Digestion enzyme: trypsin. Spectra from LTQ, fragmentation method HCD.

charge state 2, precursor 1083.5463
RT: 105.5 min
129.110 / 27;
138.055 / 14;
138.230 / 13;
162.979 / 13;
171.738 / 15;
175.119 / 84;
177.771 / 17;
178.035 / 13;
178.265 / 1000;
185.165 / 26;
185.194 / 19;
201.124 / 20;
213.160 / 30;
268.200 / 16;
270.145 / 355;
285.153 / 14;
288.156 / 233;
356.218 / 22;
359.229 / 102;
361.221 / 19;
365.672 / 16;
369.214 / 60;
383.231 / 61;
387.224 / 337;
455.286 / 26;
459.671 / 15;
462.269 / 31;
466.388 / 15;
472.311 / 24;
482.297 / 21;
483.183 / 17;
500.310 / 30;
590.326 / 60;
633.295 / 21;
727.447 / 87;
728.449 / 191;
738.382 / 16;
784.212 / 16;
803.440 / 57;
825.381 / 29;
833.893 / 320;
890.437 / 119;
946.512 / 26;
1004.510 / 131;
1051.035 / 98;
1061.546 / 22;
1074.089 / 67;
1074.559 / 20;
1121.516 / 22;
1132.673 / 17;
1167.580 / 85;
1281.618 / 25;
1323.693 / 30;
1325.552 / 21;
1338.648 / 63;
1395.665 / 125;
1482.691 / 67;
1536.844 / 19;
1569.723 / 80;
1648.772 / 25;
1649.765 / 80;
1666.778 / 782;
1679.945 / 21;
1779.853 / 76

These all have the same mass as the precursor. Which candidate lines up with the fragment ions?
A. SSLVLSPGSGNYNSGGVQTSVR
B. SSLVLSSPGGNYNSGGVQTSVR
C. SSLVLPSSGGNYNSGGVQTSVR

The peptide is SSLVLPSSGGNYNSGGVQTSVR (C). Count of matched b and y ions: 17 for A, 17 for B and 19 for C.

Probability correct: 99%
Peaks accounted for:
- y1, 175.119
- int. LV-28, 185.165
- int. SL, 201.124
- int. LV, 213.160
- b3-18, 270.145
- b3, 288.156
- a4, 359.229
- y3, 361.221
- b4-18, 369.214
- b4, 387.224
- y4, 462.269
- a5, 472.311
- b5-18, 482.297
- b5, 500.310
- y5, 590.326
- y8, 803.440
- y17-17^2+, 825.381
- y17^2+, 833.893
- y18^2+, 890.437
- y10, 1004.510
- y11, 1167.580
- y12, 1281.618
- y13, 1338.648
- y14, 1395.665
- y15, 1482.691
- y16, 1569.723
- y17-18, 1648.772
- y17-17, 1649.765
- y17, 1666.778
- y18, 1779.853